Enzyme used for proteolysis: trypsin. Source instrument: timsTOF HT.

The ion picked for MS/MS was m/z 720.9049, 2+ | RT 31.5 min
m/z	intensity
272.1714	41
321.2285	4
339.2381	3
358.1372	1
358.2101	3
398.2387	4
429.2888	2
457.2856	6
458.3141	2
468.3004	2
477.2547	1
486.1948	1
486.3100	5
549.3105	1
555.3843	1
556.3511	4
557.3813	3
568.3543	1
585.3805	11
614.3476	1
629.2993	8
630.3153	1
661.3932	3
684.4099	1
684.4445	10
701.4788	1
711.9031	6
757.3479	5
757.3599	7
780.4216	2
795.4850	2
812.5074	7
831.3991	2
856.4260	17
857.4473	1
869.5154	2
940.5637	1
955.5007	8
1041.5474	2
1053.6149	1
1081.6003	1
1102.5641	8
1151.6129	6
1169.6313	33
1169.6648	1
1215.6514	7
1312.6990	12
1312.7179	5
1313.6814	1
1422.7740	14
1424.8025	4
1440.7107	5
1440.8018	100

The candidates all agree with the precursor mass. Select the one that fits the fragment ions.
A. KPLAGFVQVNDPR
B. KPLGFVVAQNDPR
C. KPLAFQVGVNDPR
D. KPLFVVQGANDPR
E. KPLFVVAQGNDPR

Choice D, KPLFVVQGANDPR. b and y ions matched to peaks: 7 for A, 9 for B, 7 for C, 16 for D and 13 for E.

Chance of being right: 0.99
Peak assignments:
y2	272.1714
b3-H2O	321.2285
b3	339.2381
int(GAND)	358.1372
int(PLF)	358.2101
b7-NH3^2	398.2387
a4	458.3141
b4-H2O	468.3004
b4	486.3100
int(PLFVV)	556.3511
a5	557.3813
b5-NH3	568.3543
b5	585.3805
y6	629.2993
int(PLFVVQ)	684.4099
b6	684.4445
p-H2O^2	711.9031
y7	757.3599
b7-NH3	795.4850
b7	812.5074
y8	856.4260
b8	869.5154
b9	940.5637
y9	955.5007
y10	1102.5641
b11-H2O	1151.6129
b11	1169.6313
y11	1215.6514
y12	1312.6990
p	1440.8018